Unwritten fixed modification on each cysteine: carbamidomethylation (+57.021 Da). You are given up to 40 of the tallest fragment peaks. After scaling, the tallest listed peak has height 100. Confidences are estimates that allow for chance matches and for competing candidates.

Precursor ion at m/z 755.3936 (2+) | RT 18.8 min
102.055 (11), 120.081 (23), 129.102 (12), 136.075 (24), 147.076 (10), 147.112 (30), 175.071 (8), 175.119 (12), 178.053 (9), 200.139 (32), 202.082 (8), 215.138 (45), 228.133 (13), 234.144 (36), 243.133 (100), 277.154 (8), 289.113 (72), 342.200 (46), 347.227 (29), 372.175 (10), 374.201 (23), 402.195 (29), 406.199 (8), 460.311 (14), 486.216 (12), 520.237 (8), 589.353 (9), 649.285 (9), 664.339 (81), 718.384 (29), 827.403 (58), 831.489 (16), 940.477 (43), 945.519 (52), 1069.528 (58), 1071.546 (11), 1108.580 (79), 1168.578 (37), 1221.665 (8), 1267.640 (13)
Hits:
1) SSNLYNIEEILSK: 0.99
Modified residues: none
Share of listed intensity explained: 42%
Measured neutral mass: 1508.773 Da
What each peak is: 102.055 (imm E) | 129.102 (y1-H2O) | 136.075 (imm Y) | 147.076 (a2) | 147.112 (y1) | 175.071 (b2) | 234.144 (y2) | 289.113 (b3) | 347.227 (y3) | 372.175 (int(IEE)) | 374.201 (a4) | 402.195 (b4) | 460.311 (y4) | 486.216 (int(NIEE)) | 520.237 (int(YNIE)) | 589.353 (y5) | 945.519 (y8) | 1108.580 (y9) | 1221.665 (y10)

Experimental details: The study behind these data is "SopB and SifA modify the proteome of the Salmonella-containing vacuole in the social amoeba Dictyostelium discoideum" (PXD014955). Species listed for the study: Dictyostelium discoideum and Salmonella enterica subsp. enterica serovar Typhimurium str. 14028S. Experimental condition: fraction: gel slice 1. Cleaved with trypsin. How were the spectra acquired? On Q Exactive, using HCD.